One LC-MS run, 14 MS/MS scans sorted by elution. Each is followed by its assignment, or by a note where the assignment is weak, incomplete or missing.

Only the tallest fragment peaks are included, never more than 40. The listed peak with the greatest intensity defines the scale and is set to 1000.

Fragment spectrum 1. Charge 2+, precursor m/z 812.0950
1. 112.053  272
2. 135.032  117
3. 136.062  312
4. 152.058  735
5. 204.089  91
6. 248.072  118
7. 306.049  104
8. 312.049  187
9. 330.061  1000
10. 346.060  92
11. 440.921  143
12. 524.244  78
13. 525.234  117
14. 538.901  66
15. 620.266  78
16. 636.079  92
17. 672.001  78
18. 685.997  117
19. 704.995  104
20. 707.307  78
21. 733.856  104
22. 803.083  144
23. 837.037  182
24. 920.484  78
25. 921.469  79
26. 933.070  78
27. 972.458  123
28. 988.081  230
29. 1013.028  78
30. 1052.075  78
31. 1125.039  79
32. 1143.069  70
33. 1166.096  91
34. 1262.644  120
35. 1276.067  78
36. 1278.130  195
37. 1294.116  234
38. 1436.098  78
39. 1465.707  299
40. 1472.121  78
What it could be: no reliable match

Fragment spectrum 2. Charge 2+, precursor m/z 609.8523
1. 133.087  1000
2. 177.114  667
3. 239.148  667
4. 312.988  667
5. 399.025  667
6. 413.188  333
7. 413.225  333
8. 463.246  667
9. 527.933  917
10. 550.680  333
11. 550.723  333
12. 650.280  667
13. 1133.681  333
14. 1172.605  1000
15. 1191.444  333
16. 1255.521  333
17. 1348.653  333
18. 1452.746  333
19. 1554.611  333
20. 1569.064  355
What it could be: no confident match

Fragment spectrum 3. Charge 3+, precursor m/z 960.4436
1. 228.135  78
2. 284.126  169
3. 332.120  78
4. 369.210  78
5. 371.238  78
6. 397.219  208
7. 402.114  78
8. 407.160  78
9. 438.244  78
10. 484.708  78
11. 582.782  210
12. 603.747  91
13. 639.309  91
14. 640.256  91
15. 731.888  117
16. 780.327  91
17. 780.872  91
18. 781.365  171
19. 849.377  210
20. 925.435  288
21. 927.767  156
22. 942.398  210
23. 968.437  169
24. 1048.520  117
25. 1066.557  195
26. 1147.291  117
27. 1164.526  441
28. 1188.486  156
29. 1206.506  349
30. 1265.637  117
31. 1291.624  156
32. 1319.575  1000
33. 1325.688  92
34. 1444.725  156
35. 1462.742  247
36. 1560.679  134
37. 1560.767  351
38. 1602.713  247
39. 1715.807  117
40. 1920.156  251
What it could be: {"HLESFNFDSEIPADLPVTSSS[+79.9663]HELK": "tentative, 40%", "HLESFNFDSEIPADLPVTSS[+79.9663]SHELK": "tentative, 40%", "HLESFNFDSEIPADLPVTS[+79.9663]SSHELK": "doubtful, 5%"}
Localization is not certain.
Annotation, taking the likeliest candidate: PAD internal at 284.13 | y8++ at 484.71 | b10++ at 603.75 | y11++ at 639.31 | y14-H3PO4++ at 731.89 | y6 at 780.33 | y14++ at 780.87 | precursor-H3PO4+++ at 927.77 | y10-H3PO4 at 1066.56 | y10 at 1164.53 | b10-H2O at 1188.49 | b10 at 1206.51 | b11 at 1319.58 | y14-H3PO4 at 1462.74 | b14 at 1602.71 | b15 at 1715.81

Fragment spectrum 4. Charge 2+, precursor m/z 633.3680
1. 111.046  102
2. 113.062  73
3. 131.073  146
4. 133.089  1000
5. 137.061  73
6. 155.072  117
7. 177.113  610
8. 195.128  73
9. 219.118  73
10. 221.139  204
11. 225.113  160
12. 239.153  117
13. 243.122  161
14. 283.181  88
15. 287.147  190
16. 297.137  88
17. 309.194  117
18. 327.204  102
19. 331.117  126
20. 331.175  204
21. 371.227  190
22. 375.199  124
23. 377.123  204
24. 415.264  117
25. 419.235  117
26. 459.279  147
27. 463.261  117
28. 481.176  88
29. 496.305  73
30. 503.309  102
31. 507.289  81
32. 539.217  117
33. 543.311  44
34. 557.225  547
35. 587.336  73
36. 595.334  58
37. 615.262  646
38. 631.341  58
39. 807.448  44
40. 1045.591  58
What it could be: unknown

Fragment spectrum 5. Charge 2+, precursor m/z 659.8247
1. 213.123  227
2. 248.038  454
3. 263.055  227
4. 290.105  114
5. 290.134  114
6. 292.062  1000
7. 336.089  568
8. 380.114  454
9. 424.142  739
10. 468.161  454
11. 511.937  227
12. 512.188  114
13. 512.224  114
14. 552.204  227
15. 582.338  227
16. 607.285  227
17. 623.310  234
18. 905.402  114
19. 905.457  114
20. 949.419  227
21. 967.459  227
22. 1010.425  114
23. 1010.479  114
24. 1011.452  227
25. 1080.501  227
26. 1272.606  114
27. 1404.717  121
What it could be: unassigned

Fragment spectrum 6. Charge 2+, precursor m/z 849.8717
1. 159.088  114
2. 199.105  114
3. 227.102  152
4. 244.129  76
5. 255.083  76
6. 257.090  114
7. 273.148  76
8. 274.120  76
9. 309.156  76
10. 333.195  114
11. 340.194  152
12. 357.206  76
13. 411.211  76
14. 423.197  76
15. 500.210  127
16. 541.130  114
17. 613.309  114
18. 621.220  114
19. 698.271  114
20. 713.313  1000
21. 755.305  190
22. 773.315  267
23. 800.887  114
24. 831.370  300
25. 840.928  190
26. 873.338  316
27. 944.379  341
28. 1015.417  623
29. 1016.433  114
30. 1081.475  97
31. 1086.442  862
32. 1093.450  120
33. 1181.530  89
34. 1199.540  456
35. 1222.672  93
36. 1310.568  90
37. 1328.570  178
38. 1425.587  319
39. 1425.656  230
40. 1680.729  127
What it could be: no peptide assigned

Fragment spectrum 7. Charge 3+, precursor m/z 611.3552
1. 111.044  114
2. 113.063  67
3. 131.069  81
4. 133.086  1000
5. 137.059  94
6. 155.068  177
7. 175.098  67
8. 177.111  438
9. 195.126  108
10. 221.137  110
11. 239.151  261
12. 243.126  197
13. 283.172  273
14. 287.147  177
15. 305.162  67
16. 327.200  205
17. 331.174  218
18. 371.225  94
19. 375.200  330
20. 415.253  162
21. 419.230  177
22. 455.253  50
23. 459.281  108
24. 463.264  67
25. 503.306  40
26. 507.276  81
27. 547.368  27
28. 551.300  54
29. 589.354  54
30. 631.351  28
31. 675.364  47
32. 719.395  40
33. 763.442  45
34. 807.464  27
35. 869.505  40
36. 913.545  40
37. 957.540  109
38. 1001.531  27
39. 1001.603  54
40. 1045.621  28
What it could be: unassigned

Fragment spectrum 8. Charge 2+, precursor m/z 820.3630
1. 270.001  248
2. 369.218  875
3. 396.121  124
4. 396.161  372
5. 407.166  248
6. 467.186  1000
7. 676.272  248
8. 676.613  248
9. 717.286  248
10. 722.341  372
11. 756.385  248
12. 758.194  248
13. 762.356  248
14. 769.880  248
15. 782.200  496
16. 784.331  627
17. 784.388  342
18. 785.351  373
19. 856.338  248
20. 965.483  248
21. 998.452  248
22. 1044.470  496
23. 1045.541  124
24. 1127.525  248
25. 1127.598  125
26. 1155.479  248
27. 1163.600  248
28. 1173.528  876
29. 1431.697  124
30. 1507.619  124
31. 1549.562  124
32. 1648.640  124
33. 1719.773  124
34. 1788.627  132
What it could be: no peptide assigned

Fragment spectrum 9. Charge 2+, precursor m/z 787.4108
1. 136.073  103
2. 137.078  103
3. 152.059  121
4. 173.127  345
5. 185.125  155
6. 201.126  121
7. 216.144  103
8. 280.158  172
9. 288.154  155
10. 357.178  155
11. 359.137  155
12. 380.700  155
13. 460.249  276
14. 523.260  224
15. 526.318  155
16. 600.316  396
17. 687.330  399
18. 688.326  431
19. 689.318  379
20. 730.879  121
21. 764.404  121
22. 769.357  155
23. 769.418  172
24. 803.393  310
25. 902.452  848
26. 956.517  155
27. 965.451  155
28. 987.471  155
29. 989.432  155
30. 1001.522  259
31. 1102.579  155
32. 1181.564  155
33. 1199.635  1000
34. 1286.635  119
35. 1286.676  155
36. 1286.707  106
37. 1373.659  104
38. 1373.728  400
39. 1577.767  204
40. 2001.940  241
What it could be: {"SISSPTVVEVDLGDR": "confident, 98%"}
Annotation: a2 at 173.13 | b2 at 201.13 | b3 at 288.15 | b4-H2O at 357.18 | y4 at 460.25 | y11++ at 600.32 | y7 at 803.39 | y8 at 902.45 | y9 at 1001.52 | y10 at 1102.58 | y11 at 1199.64 | y12 at 1286.68

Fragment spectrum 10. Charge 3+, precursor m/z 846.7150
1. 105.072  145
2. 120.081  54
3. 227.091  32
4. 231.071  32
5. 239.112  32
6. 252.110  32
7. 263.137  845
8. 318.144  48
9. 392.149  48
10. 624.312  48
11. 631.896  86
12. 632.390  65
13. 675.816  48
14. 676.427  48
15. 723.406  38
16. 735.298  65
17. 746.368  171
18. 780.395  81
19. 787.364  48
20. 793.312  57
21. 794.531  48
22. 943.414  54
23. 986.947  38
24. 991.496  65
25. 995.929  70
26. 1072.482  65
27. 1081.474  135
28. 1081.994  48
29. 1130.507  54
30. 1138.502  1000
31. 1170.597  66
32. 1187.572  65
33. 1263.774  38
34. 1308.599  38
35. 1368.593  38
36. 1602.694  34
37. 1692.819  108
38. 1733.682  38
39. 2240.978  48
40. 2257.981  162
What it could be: unassigned

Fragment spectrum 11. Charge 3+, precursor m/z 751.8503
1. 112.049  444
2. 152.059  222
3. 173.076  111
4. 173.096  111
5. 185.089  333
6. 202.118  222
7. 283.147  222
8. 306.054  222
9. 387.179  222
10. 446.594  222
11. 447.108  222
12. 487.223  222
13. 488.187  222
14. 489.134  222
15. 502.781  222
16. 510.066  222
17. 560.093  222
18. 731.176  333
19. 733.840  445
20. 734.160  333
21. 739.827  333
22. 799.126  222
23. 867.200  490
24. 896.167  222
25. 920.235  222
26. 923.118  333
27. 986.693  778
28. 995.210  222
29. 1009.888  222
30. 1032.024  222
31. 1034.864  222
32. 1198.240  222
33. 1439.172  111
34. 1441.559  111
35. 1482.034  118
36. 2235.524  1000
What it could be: unidentified

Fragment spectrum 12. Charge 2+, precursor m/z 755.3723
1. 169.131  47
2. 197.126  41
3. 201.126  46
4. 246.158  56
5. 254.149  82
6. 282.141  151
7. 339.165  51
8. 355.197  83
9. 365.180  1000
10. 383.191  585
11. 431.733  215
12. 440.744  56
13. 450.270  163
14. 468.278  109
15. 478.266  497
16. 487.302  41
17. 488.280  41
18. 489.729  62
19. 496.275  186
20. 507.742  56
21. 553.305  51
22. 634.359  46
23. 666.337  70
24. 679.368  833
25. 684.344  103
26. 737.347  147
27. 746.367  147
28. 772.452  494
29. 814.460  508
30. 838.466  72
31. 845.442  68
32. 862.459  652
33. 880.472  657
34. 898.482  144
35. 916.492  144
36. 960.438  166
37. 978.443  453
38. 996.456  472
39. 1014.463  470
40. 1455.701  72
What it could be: unknown

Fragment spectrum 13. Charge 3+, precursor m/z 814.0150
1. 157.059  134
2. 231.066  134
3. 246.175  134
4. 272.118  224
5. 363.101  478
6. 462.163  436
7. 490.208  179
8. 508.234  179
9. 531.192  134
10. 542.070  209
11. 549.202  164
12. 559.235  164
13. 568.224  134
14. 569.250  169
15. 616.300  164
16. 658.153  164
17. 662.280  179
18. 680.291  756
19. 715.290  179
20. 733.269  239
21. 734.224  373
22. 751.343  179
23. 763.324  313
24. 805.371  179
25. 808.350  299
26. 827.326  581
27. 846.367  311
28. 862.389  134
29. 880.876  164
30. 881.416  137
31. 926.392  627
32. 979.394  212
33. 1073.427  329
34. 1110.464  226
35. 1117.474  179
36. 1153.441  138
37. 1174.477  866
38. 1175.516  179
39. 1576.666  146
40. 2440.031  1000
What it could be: no confident match

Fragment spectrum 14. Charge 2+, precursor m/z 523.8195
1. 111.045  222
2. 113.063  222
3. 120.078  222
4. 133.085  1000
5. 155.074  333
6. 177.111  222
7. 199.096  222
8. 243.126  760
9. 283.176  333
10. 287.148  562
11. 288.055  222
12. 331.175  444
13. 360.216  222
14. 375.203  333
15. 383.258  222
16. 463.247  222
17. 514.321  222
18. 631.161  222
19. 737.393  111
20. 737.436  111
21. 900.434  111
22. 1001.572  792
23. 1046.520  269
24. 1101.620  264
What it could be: not identified

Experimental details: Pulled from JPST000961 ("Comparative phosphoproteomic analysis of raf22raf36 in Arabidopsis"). The analysed material came from Arabidopsis thaliana. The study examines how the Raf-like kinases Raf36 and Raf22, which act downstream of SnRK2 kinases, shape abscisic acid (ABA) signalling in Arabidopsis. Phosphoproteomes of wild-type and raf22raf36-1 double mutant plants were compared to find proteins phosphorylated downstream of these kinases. Digestion protease: trypsin. The mass spectrometer was TripleTOF 5600.